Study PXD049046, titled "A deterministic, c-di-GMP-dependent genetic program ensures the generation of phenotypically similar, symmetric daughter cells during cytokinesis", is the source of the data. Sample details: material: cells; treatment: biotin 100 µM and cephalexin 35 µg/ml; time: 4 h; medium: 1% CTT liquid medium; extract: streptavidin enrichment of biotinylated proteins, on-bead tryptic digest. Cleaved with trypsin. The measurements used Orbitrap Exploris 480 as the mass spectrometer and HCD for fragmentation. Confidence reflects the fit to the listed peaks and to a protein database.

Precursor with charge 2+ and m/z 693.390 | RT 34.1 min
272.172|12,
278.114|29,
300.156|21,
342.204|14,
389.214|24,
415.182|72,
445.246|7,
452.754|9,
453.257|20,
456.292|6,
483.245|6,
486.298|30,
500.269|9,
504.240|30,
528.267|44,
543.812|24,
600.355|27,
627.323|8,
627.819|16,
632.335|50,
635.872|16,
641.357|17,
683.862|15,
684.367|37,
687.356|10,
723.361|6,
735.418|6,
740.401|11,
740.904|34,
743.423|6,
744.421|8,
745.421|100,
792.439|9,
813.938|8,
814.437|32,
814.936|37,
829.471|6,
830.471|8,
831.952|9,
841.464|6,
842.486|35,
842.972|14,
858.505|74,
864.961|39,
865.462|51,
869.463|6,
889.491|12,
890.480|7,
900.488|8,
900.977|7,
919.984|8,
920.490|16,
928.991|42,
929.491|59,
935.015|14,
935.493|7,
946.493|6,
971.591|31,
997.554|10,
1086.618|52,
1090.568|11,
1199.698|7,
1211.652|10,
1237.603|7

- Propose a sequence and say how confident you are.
  DALDLILKDVDR
Chance of being right: 0.90
Close rivals: -

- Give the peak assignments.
  300.156 (b3); 342.204 (int LDL); 389.214 (y3); 415.182 (b4); 486.298 (y8(2+)); 500.269 (a5); 504.240 (y4); 528.267 (b5); 543.812 (y9(2+)); 600.355 (y10(2+)); 632.335 (y5); 635.872 (y11(2+)); 641.357 (b6); 745.421 (y6); 858.505 (y7); 971.591 (y8); 997.554 (b9); 1086.618 (y9); 1199.698 (y10); 1211.652 (b11)